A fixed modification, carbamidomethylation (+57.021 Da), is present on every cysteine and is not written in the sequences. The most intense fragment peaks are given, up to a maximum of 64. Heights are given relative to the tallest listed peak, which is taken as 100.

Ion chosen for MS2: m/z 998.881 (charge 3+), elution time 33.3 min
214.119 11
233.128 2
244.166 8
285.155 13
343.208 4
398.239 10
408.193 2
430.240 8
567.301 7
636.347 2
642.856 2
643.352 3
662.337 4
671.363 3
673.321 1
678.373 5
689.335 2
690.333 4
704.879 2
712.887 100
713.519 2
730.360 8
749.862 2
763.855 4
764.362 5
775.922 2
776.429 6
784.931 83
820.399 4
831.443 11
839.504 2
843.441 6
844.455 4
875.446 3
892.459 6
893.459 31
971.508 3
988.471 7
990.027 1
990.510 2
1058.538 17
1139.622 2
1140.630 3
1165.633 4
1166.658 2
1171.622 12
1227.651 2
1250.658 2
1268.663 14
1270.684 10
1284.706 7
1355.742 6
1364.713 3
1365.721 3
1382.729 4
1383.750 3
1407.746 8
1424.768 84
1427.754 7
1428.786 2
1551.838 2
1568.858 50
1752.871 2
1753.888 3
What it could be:
1) ITVKFAANPNQNKNVALLSQLYHSPAR (confidence 0.90)
Modified residues: none; Matched intensity: 41%; From protein: ELAV-like protein 1 (ELAVL1, Q15717); Position in protein: 179-205; Organism: Homo sapiens; Precursor neutral mass: 2993.621 Da; Order not shown by the fragments: I1-K13, N14-V15, P25-R27
Peak labels: {"NVA internal": 285.155, "y3": 343.208, "NVAL internal": 398.239, "y4": 430.240, "y5": 567.301, "y11²⁺": 642.856, "y12²⁺": 678.373, "y6": 730.360, "y14-H2O²⁺": 775.922, "y14²⁺": 784.931, "y7": 843.441, "y8": 971.508, "y9": 1058.538, "y10": 1171.622, "y23-NH3²⁺": 1268.663, "y11": 1284.706, "y12": 1355.742, "y14-NH3": 1551.838, "y14": 1568.858}

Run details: Sample origin: Homo sapiens. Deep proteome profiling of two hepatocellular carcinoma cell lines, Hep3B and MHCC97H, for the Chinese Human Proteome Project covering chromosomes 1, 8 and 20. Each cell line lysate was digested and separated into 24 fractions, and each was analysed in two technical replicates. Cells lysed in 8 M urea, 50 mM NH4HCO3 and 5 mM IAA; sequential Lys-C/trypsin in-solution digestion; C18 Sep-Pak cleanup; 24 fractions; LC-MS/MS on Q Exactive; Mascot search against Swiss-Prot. Experimental condition: run type: fraction series; strain: Hep3B; material: cells; health: hepatocellular carcinoma; method: Q Exactive, data-dependent LC-MS/MS; fraction: fraction 17. The spectra were recorded with HCD fragmentation.